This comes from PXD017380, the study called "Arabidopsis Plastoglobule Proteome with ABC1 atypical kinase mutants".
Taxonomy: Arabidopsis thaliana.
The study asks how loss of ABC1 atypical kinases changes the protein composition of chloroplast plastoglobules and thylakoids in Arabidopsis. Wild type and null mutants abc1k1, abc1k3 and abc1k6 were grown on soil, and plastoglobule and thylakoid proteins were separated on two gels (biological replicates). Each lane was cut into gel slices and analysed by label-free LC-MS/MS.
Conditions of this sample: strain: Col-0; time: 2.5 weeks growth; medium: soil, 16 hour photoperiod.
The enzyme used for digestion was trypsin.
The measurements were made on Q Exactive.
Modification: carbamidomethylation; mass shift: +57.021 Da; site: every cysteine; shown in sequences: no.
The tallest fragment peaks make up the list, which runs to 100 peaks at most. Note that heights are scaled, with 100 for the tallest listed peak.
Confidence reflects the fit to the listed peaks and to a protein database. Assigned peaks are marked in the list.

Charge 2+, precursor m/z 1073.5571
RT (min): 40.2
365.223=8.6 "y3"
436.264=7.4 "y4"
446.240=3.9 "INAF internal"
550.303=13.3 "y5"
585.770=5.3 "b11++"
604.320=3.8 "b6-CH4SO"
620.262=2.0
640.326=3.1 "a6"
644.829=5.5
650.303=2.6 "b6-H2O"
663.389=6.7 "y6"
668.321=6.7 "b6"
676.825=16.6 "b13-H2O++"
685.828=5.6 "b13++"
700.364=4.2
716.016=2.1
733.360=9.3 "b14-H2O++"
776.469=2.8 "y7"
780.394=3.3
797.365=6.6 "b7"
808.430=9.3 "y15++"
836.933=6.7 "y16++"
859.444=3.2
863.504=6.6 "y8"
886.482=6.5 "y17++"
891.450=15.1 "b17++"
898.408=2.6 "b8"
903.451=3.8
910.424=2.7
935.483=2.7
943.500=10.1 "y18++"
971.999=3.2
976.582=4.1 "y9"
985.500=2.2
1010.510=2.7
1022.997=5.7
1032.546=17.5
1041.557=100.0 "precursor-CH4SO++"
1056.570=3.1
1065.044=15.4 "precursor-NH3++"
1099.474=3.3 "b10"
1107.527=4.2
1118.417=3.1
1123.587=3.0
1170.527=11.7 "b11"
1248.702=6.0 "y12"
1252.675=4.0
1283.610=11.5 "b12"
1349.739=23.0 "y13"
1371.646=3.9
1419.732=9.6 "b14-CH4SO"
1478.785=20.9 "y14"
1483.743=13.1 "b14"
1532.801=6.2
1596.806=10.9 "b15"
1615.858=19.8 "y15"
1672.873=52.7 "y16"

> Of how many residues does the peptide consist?
20 amino acid residues.

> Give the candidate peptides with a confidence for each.
* IM(ox)NVGHETSNALSLINAFAK [0.99]

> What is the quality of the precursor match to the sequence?
By calculation the m/z is 1073.5517, which means an error of +5.0 ppm.

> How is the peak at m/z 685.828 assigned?
The m/z 685.828 peak is b13++, meaning the first 13 residues (IMNVGHETSNALS), charge 2+.

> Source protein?
Ripening-related protein-like (Q8L8T0), residues 181 to 200 (shared; other genes: 2).